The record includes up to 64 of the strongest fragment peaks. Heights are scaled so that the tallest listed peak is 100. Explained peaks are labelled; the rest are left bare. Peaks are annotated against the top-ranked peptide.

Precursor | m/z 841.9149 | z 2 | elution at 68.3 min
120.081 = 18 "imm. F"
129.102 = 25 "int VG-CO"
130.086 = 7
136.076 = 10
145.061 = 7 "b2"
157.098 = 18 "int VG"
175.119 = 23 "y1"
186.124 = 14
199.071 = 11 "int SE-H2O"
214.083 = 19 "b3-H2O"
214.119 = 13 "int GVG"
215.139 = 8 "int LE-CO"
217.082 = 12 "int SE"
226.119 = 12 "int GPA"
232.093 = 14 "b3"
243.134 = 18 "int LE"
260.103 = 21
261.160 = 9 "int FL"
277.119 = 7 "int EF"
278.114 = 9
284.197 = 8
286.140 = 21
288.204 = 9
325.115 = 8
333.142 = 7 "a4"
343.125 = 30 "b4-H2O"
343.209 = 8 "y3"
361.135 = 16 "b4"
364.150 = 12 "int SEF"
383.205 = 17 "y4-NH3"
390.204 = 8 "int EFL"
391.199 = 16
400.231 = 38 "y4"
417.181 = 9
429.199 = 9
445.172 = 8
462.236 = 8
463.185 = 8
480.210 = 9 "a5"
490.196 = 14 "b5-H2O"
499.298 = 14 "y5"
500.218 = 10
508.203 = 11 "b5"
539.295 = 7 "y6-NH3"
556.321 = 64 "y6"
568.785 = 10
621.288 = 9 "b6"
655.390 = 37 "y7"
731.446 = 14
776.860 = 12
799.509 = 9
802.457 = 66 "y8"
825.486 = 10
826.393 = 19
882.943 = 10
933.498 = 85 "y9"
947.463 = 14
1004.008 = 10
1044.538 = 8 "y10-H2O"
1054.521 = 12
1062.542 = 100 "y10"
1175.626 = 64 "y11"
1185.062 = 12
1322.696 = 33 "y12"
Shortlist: {"SGSEFLEMFVGVGPAR": "confident"}
Intensity explained: 74%
Protein: Mitochondrial inner membrane m-AAA protease component AFG3L2 (AFG3L2, Q9Y4W6)
Residues: 373-388
Taxon: Homo sapiens

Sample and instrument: Sample source (organism): Homo sapiens. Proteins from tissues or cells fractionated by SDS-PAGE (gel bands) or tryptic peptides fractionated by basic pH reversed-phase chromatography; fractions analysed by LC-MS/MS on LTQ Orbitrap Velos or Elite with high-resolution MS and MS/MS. Conditions of this sample: clinical group: histologically normal; time: adult; material: monocytes; extract: basic reversed-phase peptide fractionation; method: basic reversed-phase fractionation, LTQ Orbitrap Elite; fraction: 02. These are HCD spectra.